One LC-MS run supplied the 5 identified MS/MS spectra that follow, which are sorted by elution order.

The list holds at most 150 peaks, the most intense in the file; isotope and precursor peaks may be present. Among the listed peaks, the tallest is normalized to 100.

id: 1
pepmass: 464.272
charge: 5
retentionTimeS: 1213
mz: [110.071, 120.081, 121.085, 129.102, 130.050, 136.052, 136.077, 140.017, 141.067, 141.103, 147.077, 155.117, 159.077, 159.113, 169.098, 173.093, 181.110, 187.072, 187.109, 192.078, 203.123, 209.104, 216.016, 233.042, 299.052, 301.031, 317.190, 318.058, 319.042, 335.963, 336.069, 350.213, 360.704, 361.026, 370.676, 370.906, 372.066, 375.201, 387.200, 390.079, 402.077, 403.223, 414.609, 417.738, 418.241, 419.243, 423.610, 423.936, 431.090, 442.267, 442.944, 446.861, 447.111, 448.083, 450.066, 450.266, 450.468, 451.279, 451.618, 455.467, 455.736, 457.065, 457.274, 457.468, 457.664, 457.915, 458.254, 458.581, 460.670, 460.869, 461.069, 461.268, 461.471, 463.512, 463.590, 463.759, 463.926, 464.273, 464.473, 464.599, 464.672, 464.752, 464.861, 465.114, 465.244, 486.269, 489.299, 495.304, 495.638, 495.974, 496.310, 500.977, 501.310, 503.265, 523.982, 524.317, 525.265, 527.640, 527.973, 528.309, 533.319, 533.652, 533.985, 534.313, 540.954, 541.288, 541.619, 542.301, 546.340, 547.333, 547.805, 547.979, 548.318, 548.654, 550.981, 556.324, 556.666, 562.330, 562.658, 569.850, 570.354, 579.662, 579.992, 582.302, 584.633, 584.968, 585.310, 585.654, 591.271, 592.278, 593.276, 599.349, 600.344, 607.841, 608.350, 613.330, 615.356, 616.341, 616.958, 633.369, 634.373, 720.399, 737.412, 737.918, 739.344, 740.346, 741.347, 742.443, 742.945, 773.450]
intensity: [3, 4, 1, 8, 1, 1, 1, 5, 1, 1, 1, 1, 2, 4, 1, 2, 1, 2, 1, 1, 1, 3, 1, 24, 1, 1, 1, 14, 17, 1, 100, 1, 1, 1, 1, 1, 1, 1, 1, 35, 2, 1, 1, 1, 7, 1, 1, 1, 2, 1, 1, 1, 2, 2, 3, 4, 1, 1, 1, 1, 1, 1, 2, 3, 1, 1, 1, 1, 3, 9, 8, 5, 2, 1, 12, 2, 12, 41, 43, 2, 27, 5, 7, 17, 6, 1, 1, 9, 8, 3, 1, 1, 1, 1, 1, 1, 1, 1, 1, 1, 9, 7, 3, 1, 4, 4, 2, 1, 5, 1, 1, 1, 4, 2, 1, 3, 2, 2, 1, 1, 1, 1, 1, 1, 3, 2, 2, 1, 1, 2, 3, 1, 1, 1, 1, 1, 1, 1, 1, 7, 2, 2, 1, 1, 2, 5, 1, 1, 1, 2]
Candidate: LRARGKRLGFITNNSSKTRAA, 90%
Theoretical neutral mass: 2316.3251 Da | From protein: Glycerol-3-phosphate phosphatase (PGP, A6NDG6) | Location: 56-76
Fragment assignments:
mz,ion
317.190,y3
418.241,y4
546.340,y5
633.369,y6
720.399,y7
360.704,y7 2+
423.610,b11 3+
495.304,b13 3+
533.319,b14 3+
562.330,b15 3+
615.356,y6-H2O
616.341,y6-NH3
569.850,b10-NH3 2+
460.670,p-H2O 5+
460.869,p-NH3 5+
464.273,p 5+
120.081,imm(F)
121.085,imm(F) M+1
419.243,y4 M+1
461.069,p-NH3 5+ M+1
461.268,p-NH3 5+ M+2
461.471,p-NH3 5+ M+3
464.473,p 5+ M+1
464.672,p 5+ M+2
495.638,b13 3+ M+1
495.974,b13 3+ M+2
496.310,b13 3+ M+3
533.652,b14 3+ M+1
533.985,b14 3+ M+2
570.354,b10-NH3 2+ M+1
634.373,y6 M+1

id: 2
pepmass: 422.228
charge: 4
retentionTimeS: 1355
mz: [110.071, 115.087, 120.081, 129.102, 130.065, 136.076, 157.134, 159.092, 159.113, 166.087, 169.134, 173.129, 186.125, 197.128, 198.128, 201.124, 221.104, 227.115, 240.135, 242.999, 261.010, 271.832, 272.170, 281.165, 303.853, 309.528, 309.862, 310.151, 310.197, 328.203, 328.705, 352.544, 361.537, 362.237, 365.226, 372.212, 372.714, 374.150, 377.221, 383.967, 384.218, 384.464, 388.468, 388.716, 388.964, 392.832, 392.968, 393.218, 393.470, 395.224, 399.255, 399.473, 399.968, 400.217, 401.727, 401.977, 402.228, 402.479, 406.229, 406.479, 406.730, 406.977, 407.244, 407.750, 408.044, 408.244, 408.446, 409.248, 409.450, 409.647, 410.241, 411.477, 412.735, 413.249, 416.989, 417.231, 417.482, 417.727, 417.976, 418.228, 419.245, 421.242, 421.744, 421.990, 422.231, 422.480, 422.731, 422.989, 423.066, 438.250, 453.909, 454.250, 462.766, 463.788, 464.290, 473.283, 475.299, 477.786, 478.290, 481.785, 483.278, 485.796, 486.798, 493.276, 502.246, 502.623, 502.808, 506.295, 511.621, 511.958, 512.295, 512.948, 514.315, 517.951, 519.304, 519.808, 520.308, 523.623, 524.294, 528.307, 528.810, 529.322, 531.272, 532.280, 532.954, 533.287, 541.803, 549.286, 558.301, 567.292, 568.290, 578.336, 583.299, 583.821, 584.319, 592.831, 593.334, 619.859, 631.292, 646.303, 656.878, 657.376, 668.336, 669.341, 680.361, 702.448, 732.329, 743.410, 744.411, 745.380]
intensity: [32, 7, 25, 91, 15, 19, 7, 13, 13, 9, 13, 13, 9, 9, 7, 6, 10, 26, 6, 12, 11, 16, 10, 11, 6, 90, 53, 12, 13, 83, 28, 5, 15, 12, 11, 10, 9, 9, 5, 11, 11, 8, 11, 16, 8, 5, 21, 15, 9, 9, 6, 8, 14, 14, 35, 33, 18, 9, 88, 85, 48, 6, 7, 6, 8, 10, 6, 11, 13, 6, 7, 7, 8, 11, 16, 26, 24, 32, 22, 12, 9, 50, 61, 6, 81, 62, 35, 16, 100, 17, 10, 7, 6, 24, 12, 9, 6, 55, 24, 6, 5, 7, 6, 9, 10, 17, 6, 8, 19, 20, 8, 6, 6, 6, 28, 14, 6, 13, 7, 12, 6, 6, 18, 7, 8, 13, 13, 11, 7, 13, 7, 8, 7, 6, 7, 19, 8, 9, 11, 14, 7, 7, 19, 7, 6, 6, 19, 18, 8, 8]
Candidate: RRKVDWLTEKM(+15.99)HA, 99%
Theoretical neutral mass: 1684.8831 Da
Fragment assignments:
mz,ion
227.115,y2
374.150,y3
502.246,y4
631.292,y5
732.329,y6
328.203,b5 2+
281.165,b6 3+
477.786,b7 2+
528.307,b8 2+
352.544,b8 3+
592.831,b9 2+
656.878,b10 2+
438.250,b10 3+
532.954,b12 3+
310.151,y3-CH4SO
567.292,y5-CH4SO
668.336,y6-CH4SO
412.735,b6-NH3 2+
519.304,b8-H2O 2+
583.821,b9-H2O 2+
584.319,b9-NH3 2+
406.229,p-CH4SO 4+
417.727,p-H2O 4+
417.976,p-NH3 4+
422.231,p 4+
110.071,imm(H)
159.092,imm(W)
328.705,b5 2+ M+1
406.479,p-CH4SO 4+ M+1
406.730,p-CH4SO 4+ M+2
406.977,p-CH4SO 4+ M+3
418.228,p-NH3 4+ M+1
422.480,p 4+ M+1
422.731,p 4+ M+2
478.290,b7 2+ M+1
519.808,b8-H2O 2+ M+1
520.308,b8-H2O 2+ M+2
528.810,b8 2+ M+1
533.287,b12 3+ M+1
568.290,y5-CH4SO M+1
593.334,b9 2+ M+1
657.376,b10 2+ M+1
669.341,y6-CH4SO M+1

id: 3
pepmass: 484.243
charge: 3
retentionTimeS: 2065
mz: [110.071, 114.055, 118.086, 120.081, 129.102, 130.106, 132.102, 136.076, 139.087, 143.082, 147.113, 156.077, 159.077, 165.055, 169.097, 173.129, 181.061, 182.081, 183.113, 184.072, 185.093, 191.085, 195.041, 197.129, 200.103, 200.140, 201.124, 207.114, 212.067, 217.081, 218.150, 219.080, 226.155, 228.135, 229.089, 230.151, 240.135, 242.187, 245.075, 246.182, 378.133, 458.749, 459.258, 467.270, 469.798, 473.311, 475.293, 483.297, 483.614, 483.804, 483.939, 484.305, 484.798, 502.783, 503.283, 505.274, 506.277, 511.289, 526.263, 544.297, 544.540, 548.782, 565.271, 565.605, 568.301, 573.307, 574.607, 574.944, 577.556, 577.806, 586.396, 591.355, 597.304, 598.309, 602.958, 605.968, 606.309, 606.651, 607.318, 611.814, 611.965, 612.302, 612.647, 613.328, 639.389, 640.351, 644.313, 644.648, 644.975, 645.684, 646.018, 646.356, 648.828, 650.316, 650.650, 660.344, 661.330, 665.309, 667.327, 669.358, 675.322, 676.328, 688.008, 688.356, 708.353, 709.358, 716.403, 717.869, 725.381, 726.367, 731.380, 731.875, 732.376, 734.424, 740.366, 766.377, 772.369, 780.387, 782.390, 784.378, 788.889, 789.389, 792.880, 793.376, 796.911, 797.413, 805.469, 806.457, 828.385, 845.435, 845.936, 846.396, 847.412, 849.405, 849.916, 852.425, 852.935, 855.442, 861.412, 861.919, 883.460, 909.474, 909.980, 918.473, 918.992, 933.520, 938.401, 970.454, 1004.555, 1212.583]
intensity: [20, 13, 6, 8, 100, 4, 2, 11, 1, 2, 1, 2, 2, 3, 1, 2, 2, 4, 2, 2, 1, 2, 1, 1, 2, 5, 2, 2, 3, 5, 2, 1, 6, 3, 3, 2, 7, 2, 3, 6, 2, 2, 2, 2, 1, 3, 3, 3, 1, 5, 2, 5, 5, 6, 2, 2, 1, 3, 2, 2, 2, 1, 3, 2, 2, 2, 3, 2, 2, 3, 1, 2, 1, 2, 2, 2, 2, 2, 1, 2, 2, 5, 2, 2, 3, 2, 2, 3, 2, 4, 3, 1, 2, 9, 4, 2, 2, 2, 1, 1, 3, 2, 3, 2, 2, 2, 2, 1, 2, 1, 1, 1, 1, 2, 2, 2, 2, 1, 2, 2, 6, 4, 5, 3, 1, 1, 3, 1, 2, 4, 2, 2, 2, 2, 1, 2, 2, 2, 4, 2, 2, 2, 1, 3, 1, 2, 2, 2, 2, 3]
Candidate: NNSMAQAMKGVTKA, 90%
Theoretical neutral mass: 1449.7068 Da | From protein: Charged multivesicular body protein 2a (CHMP2A, O43633) | Location: 96-109
Fragment assignments:
mz,ion
218.150,y2
475.293,y5
734.424,y7
805.469,y8
933.520,y9
467.270,y9 2+
1004.555,y10
502.783,y10 2+
568.301,y11 2+
611.814,y12 2+
229.089,b2
200.140,y2-H2O
201.124,y2-NH3
716.403,y7-H2O
458.749,y9-NH3 2+
212.067,b2-NH3
503.283,y10 2+ M+1

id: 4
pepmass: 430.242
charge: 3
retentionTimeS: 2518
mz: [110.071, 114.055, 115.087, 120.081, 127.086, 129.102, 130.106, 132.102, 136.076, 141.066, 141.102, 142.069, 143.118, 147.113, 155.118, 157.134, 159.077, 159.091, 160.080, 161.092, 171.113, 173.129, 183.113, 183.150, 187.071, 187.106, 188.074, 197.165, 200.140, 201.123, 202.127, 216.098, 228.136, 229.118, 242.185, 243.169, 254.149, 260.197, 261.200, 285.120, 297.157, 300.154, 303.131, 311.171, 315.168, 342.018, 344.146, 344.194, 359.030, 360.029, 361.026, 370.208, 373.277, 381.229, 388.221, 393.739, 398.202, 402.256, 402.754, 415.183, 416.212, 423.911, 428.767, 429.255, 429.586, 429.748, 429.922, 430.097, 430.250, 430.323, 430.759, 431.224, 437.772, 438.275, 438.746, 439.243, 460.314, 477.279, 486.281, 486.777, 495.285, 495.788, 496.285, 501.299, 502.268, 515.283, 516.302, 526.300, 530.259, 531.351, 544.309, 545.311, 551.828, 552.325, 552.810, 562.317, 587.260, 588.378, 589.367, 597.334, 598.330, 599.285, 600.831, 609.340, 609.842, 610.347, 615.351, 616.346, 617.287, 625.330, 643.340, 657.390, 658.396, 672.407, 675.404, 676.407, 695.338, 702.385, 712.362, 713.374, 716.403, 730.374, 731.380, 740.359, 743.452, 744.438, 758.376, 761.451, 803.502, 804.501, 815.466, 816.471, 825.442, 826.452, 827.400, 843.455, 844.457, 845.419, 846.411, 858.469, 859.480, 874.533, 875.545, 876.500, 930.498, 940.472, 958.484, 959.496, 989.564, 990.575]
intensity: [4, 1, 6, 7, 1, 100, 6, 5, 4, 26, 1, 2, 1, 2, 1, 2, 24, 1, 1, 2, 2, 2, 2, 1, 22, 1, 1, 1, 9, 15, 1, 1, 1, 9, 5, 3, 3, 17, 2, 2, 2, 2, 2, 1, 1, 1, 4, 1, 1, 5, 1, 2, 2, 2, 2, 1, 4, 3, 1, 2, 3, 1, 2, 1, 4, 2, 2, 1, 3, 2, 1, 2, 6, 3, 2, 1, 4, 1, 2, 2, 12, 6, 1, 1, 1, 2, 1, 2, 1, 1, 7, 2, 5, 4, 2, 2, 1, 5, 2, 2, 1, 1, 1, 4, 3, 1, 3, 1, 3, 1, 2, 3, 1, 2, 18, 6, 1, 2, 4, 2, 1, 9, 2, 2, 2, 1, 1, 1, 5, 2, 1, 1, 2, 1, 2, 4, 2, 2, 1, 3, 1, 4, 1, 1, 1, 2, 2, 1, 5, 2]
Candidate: ADLDAKSGASLKL, 99%
Theoretical neutral mass: 1287.7034 Da | From protein: ATP-citrate synthase (ACLY, P53396) | Location: 254-266
Fragment assignments:
mz,ion
132.102,y1
260.197,y2
373.277,y3
460.314,y4
531.351,y5
588.378,y6
675.404,y7
803.502,y8
402.256,y8 2+
874.533,y9
437.772,y9 2+
989.564,y10
495.285,y10 2+
551.828,y11 2+
609.340,y12 2+
187.071,b2
300.154,b3
415.183,b4
758.376,b8
242.185,y2-H2O
243.169,y2-NH3
657.390,y7-H2O
393.739,y8-NH3 2+
486.281,y10-H2O 2+
600.831,y12-NH3 2+
740.359,b8-H2O
159.077,a2
730.374,a8
216.098,SGA internal
303.131,SGAS internal
315.168,DAK internal
344.146,DLD internal
344.194,AKSG internal
160.080,a2 M+1
188.074,b2 M+1
261.200,y2 M+1
438.275,y9 2+ M+1
495.788,y10 2+ M+1
552.325,y11 2+ M+1
609.842,y12 2+ M+1
610.347,y12 2+ M+2
658.396,y7-H2O M+1
676.407,y7 M+1
731.380,a8 M+1
804.501,y8 M+1
990.575,y10 M+1

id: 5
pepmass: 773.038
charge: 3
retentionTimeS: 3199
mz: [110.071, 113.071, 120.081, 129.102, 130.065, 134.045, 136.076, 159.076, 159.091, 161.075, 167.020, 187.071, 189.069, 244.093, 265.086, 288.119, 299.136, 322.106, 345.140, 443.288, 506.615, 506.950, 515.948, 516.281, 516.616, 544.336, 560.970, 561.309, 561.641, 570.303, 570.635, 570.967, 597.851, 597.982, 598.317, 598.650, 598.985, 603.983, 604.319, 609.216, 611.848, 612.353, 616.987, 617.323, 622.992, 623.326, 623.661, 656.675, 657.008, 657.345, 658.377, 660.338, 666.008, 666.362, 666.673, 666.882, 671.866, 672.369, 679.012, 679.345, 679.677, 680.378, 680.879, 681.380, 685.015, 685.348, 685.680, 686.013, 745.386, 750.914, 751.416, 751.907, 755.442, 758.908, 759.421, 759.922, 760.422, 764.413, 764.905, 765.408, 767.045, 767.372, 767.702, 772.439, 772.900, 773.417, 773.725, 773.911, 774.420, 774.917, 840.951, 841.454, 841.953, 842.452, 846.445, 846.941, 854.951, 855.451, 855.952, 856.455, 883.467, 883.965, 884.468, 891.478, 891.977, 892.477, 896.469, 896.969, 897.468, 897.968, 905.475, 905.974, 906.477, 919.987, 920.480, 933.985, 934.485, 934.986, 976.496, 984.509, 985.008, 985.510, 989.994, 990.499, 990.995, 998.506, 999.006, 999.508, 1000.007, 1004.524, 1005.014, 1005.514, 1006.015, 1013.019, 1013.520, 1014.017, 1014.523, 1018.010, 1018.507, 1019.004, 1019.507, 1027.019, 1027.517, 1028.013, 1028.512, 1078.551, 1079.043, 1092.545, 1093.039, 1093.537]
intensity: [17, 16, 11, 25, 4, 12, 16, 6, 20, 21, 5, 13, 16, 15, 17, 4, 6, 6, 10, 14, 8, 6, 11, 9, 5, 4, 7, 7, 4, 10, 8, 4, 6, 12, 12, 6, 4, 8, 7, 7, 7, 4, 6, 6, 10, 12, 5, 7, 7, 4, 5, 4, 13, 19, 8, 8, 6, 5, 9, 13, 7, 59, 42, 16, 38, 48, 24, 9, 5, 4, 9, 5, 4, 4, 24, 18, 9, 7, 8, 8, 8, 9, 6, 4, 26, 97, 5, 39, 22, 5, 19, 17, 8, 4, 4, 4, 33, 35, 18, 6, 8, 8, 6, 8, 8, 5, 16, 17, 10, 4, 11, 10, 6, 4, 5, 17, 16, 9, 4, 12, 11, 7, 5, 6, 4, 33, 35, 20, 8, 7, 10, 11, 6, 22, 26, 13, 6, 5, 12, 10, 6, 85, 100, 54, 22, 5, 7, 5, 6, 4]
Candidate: TAMFRRKAFLHWYTGEGMD, 99%
Theoretical neutral mass: 2316.0932 Da
Fragment assignments:
mz,ion
134.045,y1
265.086,y2
322.106,y3
609.216,y6
611.848,b10 2+
680.378,b11 2+
854.951,b13 2+
905.475,b14 2+
933.985,b15 2+
998.506,b16 2+
1027.019,b17 2+
1092.545,b18 2+
671.866,b11-NH3 2+
764.413,b12-H2O 2+
764.905,b12-NH3 2+
846.445,b13-NH3 2+
896.469,b14-H2O 2+
989.994,b16-NH3 2+
1018.010,b17-H2O 2+
1018.507,b17-NH3 2+
159.076,TG internal
161.075,GM-CO internal
187.071,GE internal
189.069,GM internal
244.093,GEG internal
288.119,TGE internal
345.140,TGEG internal
110.071,imm(H)
120.081,imm(F)
136.076,imm(Y)
159.091,imm(W)
612.353,b10 2+ M+1
672.369,b11-NH3 2+ M+1
680.879,b11 2+ M+1
681.380,b11 2+ M+2
765.408,b12-NH3 2+ M+1
846.941,b13-NH3 2+ M+1
855.451,b13 2+ M+1
855.952,b13 2+ M+2
856.455,b13 2+ M+3
896.969,b14-H2O 2+ M+1
897.468,b14-H2O 2+ M+2
897.968,b14-H2O 2+ M+3
905.974,b14 2+ M+1
906.477,b14 2+ M+2
934.485,b15 2+ M+1
934.986,b15 2+ M+2
990.499,b16-NH3 2+ M+1
990.995,b16-NH3 2+ M+2
999.006,b16 2+ M+1
999.508,b16 2+ M+2
1000.007,b16 2+ M+3
1019.004,b17-NH3 2+ M+1
1019.507,b17-NH3 2+ M+2
1027.517,b17 2+ M+1
1028.013,b17 2+ M+2
1028.512,b17 2+ M+3
1093.039,b18 2+ M+1
1093.537,b18 2+ M+2

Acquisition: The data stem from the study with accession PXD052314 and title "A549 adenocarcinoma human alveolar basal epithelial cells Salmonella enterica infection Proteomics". Organisms in this study: Escherichia coli and Homo sapiens. The sample: strain: A549; material: cells. A protease was not used on the sample before the peptides were measured. Fragment spectra were generated by HCD and measured on Orbitrap Exploris 480.